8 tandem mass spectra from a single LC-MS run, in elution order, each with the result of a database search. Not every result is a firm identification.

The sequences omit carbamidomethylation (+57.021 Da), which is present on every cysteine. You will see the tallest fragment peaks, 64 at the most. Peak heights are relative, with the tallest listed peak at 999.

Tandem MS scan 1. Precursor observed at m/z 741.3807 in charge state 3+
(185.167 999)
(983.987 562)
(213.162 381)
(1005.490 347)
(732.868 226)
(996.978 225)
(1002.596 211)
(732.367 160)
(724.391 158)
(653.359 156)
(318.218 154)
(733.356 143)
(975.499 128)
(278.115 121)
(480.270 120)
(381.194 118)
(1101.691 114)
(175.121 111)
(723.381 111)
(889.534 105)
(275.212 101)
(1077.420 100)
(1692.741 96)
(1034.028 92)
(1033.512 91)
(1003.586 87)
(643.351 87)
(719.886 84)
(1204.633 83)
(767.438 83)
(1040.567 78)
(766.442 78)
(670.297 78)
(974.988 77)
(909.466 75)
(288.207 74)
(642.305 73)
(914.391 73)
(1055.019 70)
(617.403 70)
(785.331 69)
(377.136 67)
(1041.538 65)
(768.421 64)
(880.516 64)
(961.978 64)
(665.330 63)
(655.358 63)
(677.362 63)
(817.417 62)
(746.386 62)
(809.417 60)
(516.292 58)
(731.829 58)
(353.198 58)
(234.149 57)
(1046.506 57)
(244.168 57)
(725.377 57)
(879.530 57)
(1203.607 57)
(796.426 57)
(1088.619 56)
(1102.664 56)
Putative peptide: IVSSSDVGHDEYSTQSLVK[Carbamyl]K [less likely, 20%]; alternatively IVSSSDVGHDEYSTQSLVKK[Carbamyl] [less likely, 15%]
Ions assigned (best match):
185.17,a2
213.16,b2
318.22,y2
377.14,SSSD internal
617.40,y5
817.42,y14++
961.98,y17++
996.98,y18-NH3++
1005.49,y18++
1046.51,y19-NH3++
1055.02,y19++
1692.74,b16

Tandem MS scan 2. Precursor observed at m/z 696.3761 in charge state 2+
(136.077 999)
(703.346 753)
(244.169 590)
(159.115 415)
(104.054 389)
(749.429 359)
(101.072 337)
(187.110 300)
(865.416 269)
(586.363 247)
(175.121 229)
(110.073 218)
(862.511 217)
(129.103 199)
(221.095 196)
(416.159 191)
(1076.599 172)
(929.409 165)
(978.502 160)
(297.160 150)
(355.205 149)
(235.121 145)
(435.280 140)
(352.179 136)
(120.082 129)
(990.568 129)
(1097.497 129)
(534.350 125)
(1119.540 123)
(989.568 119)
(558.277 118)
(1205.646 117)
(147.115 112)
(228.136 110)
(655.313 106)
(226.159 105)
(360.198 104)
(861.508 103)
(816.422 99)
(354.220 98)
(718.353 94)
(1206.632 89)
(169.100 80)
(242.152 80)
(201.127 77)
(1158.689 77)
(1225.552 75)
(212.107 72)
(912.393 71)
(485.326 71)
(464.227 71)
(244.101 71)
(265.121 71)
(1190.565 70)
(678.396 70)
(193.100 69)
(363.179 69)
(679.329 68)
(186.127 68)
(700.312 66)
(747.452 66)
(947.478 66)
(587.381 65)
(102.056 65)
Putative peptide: SVESGANNVVFIR [highly likely, 95%]
PTMs: none
Ions assigned:
102.06,Imm-E
120.08,Imm-F
159.12,a2
169.10,b2-H2O
175.12,y1
187.11,b2
435.28,y3
534.35,y4
861.51,y7
989.57,y9
990.57,y9 13C
1076.60,y10
1205.65,y11

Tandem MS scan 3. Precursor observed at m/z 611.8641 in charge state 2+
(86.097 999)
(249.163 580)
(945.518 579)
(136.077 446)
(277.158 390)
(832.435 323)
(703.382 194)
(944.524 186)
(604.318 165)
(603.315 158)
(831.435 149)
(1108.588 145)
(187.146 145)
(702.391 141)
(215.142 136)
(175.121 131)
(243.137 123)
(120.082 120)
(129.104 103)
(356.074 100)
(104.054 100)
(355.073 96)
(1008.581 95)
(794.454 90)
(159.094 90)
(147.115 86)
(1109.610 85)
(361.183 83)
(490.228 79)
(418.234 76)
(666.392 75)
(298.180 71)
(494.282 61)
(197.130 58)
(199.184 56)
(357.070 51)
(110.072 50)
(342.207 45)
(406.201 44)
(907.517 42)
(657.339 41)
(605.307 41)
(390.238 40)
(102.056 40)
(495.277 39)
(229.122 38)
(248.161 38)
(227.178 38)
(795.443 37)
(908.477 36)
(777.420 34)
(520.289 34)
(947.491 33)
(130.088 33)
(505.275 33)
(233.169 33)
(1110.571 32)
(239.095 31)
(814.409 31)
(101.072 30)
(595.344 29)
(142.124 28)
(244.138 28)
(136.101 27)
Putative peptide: ITTLQASFLTK [highly likely, 95%]
PTMs: none
Ions assigned:
86.10,Imm-L/I
101.07,Imm-Q
120.08,Imm-F
129.10,y1-H2O
130.09,y1-NH3
147.12,y1
187.15,a2
197.13,b2-H2O
215.14,b2
248.16,y2
298.18,y5++
595.34,y5
666.39,y6
777.42,y7-NH3
794.45,y7
907.52,y8
1008.58,y9
1109.61,y10

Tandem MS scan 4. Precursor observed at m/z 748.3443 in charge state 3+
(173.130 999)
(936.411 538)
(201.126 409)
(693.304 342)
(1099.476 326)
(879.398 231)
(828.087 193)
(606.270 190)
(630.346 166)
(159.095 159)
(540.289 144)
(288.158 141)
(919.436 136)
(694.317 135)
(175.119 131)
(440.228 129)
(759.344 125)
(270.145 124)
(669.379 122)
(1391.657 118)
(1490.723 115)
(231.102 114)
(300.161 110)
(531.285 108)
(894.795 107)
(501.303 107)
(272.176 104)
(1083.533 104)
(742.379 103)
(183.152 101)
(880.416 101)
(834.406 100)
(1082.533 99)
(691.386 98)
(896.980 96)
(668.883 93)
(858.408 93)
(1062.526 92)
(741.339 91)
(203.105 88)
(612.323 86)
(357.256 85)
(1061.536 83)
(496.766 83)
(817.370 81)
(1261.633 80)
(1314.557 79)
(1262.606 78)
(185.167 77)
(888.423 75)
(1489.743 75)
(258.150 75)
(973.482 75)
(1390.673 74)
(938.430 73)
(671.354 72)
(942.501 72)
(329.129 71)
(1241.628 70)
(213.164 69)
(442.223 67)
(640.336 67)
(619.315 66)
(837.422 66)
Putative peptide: TESPCALVASQYGWSGNMER [highly likely, 90%]
PTMs: only the fixed ones
Ions assigned:
159.10,Imm-W
175.12,y1
203.11,a2
231.10,b2
329.13,PCA internal
606.27,y5
612.32,PCALVA internal
693.30,y6
741.34,b7-H2O
759.34,b7
858.41,b8
879.40,y7
936.41,y8
1099.48,y9
1314.56,y11

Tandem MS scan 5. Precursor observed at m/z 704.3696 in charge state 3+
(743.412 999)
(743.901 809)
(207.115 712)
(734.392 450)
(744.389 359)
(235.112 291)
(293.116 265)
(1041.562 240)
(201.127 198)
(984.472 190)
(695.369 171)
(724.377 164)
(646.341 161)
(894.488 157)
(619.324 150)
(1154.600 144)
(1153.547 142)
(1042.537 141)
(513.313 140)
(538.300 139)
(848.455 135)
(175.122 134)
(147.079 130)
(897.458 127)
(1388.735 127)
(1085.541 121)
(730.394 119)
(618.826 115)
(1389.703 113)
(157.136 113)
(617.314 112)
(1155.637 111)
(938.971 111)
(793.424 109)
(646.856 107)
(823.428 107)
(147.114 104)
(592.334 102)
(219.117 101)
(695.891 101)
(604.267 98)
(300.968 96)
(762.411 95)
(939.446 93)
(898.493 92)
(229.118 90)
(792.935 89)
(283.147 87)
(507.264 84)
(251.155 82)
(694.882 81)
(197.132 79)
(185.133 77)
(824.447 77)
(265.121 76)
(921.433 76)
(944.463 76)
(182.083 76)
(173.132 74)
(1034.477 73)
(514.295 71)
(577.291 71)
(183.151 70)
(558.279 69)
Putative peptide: SFYEVPPHLFAVADTVYR [more likely than not, 75%]
Ions assigned:
175.12,y1
207.12,a2
235.11,b2
538.30,y4
646.34,y11++
694.88,y12++
734.39,y13-H2O++
792.94,y14++
823.43,y7
848.46,y15-H2O++
938.97,y16++
939.45,b8-H2O
1154.60,y10
1388.74,y12

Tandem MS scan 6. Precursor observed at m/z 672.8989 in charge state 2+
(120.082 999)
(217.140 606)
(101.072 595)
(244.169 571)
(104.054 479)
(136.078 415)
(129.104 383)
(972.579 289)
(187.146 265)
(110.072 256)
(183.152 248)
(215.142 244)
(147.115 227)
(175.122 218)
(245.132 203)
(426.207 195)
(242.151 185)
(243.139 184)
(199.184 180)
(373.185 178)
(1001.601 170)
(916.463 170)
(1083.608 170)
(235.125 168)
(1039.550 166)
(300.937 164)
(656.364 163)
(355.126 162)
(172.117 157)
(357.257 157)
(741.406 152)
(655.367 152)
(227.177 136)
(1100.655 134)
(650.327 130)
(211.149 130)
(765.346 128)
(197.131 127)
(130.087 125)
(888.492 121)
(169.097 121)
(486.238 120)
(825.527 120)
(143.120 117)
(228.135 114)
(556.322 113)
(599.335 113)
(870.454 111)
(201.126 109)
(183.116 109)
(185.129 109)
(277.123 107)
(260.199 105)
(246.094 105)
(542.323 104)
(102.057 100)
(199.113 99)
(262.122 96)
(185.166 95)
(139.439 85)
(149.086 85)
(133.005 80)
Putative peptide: MLQFNLQILPK [almost certain, 99%]
PTMs: none
Ions assigned:
101.07,Imm-Q
104.05,Imm-M
120.08,Imm-F
129.10,y1-H2O
130.09,y1-NH3
147.12,y1
217.14,a2
244.17,y2
245.13,b2
357.26,y3
373.19,b3
542.32,y9-NH3++
825.53,y7
972.58,y8
1083.61,b9-H2O
1100.66,y9

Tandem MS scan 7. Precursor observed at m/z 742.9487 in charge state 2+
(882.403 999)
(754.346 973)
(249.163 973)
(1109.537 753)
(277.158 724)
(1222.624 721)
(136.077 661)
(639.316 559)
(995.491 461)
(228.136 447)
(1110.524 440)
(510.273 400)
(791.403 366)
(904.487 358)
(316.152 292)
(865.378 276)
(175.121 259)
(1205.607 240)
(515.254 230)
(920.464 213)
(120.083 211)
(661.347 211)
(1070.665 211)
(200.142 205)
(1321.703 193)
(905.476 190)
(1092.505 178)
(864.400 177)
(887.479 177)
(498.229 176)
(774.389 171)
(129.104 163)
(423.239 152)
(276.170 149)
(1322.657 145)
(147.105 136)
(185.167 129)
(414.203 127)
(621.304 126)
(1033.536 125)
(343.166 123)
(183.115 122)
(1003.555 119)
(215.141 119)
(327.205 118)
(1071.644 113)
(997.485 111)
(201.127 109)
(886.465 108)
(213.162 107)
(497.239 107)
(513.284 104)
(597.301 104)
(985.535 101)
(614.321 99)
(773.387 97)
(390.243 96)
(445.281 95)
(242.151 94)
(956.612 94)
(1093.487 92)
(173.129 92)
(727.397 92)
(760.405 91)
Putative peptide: SDLVNTAILIALNK [about even, 45%]
Ions assigned:
129.10,y1-H2O
316.15,b3
445.28,y4
956.61,y9
1070.67,y10

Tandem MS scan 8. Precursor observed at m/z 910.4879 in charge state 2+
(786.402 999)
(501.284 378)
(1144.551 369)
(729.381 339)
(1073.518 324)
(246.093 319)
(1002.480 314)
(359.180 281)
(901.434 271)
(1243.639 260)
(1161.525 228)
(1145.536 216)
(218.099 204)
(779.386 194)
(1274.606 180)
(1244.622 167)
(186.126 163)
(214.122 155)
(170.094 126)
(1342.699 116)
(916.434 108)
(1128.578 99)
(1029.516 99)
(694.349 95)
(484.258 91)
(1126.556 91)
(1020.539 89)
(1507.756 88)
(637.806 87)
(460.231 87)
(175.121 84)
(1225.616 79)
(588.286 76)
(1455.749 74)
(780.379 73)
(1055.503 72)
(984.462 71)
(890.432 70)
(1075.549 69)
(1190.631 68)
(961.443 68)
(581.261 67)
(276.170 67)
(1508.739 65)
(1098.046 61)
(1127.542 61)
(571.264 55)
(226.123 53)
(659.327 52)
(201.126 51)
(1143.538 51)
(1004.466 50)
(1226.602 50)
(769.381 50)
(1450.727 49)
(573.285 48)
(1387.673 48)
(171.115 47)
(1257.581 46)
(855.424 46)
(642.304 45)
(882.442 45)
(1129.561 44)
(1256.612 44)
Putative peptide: NVVGPYGLLQPFADAMK [more likely than not, 70%]
Ions assigned:
186.13,a2
214.12,b2
779.39,y7
1020.54,y9
1190.63,y11
1450.73,y13
1507.76,y14

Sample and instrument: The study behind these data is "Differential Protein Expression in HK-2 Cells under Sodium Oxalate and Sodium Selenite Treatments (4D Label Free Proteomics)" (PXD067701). The analysed material came from Homo sapiens. Urea lysis, FASP trypsin digestion; nanoLC (EASY nLC 1200, 30 cm C18, 150 min gradient) on Q Exactive HF-X, data-dependent acquisition, HCD top 60. Sample details: strain: HK-2; material: cells. The peptides come from proteins digested with trypsin. Ions fragmented via HCD.